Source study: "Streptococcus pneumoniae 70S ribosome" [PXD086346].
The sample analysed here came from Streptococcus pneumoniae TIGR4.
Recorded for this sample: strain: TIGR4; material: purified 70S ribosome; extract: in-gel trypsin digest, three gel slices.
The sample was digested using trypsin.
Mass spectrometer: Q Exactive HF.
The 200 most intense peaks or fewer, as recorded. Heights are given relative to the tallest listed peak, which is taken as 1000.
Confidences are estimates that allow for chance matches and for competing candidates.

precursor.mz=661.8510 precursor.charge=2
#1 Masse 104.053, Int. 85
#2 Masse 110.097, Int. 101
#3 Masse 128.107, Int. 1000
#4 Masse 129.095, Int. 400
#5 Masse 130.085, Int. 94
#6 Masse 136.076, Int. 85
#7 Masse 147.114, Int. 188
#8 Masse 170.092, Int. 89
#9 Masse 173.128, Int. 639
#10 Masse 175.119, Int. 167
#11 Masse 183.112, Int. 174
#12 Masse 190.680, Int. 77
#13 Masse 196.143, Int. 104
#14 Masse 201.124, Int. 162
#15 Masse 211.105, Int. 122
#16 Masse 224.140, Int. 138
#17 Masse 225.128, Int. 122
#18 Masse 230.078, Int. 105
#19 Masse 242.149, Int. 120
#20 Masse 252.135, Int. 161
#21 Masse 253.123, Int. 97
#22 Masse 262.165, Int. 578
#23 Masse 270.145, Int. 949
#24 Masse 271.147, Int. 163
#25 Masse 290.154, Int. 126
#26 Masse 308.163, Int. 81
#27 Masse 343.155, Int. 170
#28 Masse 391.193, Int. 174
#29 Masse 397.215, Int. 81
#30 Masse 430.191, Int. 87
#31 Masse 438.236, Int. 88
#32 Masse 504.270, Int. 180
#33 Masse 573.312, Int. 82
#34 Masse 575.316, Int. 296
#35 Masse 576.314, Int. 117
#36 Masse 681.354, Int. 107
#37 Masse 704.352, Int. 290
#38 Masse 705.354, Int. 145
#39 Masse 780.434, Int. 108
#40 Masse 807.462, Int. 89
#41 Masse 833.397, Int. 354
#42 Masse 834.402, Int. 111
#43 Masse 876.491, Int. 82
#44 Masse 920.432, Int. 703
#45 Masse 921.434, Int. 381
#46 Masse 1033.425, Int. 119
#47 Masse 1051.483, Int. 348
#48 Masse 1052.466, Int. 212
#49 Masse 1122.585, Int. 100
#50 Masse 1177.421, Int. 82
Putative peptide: SLNDLVDKYQK
Estimated confidence: 99%
Formula: C58H95N15O20; Monoisotopic mass: 1321.6878 Da; Share of listed intensity explained: 18%; Protein: Uncharacterized protein (SP_2093, A0A0H2US03); Neutral mass: 1321.687 Da; Residues whose order the peaks leave open: S1-L2, N3-D4, D7-K8, Y9-Q10
Assigned peaks: y(1)-NH3+ at 130.085, Imm-Y at 136.076, y(1)+ at 147.114, a(2)+ at 173.128, b(2)-H2O+ at 183.112, b(2)+ at 201.124, b(4)+ at 430.191, y(3)+ at 438.236, y(5)+ at 681.354, y(6)+ at 780.434, y(7)-NH3+ at 876.491, y(9)+ at 1122.585